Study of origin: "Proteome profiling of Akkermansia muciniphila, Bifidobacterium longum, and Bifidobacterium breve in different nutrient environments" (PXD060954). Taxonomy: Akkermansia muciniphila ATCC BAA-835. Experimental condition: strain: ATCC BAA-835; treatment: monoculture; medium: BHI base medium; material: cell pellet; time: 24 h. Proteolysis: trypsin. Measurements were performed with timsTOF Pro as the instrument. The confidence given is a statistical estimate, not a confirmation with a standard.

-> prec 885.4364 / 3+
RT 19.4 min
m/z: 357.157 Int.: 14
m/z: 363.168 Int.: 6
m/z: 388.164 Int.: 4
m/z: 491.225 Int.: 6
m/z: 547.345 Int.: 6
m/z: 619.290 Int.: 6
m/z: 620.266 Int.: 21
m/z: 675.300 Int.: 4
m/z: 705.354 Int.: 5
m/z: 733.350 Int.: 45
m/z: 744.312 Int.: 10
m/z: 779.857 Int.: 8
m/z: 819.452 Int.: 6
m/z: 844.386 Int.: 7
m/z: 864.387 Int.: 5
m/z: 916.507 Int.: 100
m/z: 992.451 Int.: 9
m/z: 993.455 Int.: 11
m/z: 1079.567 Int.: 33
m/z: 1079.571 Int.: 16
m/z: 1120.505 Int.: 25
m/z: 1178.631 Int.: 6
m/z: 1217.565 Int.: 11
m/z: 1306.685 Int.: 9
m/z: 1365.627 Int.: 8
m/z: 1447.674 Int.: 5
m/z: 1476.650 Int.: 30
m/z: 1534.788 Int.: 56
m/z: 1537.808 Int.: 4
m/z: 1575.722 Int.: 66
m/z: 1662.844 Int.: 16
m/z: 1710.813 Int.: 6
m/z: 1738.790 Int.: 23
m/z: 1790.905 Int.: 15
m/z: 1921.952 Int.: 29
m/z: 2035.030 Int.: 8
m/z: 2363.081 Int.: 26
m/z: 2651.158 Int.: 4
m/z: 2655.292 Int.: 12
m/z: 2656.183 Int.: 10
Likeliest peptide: AQYQEIMQQPMQVYPGSQLTVSK (99%)
Modifications: none
Elemental formula: C116H184N30O37S2
Precursor error: -0.2 ppm
Share of listed intensity explained: 80%
Backbone bonds with an ion: 14 of 22
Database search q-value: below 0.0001
Protein match: Sodium ion-translocating decarboxylase, beta subunit (Amuc_0204, B2UM99)
Residues: 118-140
Observed mass: 2653.287 Da
Order not shown by the fragments: A1-Y3, G16-Q18, L19-K23
Fragment ions: int QPM at 357.157 | b3 at 363.168 | int MQQ at 388.164 | b4 at 491.225 | y5 at 547.345 | int PMQVY at 619.290 | b5 at 620.266 | a6 at 705.354 | b6 at 733.350 | y8 at 819.452 | b7 at 864.387 | y9 at 916.507 | b8 at 992.451 | b8 M+1 at 993.455 | y10 at 1079.571 | b9 at 1120.505 | y11 at 1178.631 | b10 at 1217.565 | y12 at 1306.685 | b12 at 1476.650 | y14 at 1534.788 | b13 at 1575.722 | y15 at 1662.844 | b14 at 1738.790 | y16 at 1790.905 | y17 at 1921.952 | y18 at 2035.030